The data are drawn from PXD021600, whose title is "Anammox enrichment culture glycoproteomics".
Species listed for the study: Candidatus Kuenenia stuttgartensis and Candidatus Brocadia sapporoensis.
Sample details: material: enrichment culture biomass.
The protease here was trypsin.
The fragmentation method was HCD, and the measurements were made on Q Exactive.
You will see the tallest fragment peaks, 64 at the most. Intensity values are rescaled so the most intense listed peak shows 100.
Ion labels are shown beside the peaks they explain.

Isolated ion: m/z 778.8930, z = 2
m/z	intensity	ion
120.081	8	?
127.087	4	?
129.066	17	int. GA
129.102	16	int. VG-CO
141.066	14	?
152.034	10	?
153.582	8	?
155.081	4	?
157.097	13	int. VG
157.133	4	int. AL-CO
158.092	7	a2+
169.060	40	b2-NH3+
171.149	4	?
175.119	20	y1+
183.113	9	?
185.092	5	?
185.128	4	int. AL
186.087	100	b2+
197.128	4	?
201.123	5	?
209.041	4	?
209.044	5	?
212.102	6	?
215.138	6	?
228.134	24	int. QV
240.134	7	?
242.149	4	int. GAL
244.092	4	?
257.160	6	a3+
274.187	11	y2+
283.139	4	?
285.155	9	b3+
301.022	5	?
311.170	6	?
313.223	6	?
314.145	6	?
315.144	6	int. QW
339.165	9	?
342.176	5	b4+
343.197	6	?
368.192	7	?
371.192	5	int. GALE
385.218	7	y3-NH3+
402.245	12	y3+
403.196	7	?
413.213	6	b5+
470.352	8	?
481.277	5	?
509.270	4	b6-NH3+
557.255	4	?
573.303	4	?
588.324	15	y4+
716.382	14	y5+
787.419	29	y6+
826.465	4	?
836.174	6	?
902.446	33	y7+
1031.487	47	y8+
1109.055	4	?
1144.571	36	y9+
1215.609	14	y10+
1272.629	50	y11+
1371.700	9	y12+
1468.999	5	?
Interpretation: GQVGALEDAQWQVR (99%)
Precursor error: -1.8 ppm
Share of listed intensity explained: 74%
Backbone bonds with an ion: 12 of 13
Taxon: Kuenenia stuttgartiensis
Precursor neutral mass: 1555.771 Da